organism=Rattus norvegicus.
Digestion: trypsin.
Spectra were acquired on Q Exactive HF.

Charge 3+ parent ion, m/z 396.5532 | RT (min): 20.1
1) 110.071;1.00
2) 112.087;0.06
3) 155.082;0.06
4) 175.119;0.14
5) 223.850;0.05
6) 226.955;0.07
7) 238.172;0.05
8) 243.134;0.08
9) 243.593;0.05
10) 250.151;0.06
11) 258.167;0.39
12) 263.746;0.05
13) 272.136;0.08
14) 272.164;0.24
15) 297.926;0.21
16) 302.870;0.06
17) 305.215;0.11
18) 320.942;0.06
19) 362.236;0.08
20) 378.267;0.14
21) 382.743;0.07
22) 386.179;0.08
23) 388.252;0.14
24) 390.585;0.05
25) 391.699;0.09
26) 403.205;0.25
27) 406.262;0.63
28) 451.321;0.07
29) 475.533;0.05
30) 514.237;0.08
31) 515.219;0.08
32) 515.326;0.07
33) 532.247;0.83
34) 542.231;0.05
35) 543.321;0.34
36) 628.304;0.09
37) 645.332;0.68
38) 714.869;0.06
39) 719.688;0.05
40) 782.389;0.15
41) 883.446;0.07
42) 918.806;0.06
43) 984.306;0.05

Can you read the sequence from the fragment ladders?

Precursor m/z 396.5532 at 3+ works out to 1186.638 Da neutral mass.

y ions in order from the C-terminus, measured from water plus a proton (19.018):
y1 175.119: +156.101 = R
y3 403.205: +228.086 = a gap that fits M + P, or N + N (order open)
y4 532.247: +129.042 = E
y5 645.332: +113.085 = L/I
y6 782.389: +137.057 = H
The whole peptide (MH+) lies 405.26 above the last y ion, matching T with the terminal +304.21

b ladder (N-terminus first), start = proton (1.007):
b1 406.262: +405.255 = T with the terminal +304.21
b2 543.321: +137.059 = H

These steps get as far as [+304.2071]-THLE[228.086 Da]R, leaving the gaps open. I and L are not distinguished.

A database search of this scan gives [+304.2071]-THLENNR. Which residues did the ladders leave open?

The gap of 228.086 is NN, calculated 228.086.
Peptide mass: 1186.638 Da (calculated).

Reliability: 0.99
Interpreted peaks: {"175.119": "y1", "403.205": "y3", "532.247": "y4", "645.332": "y5", "782.389": "y6", "391.699": "y6²⁺", "406.262": "b1", "543.321": "b2", "272.164": "b2²⁺", "272.136": "y2-NH3", "386.179": "y3-NH3", "514.237": "y4-H2O", "515.219": "y4-NH3", "628.304": "y5-NH3", "378.267": "a1", "515.326": "a2", "243.134": "int LE", "110.071": "imm(H)", "112.087": "imm(R-NH3)", "305.215": "whole tag"}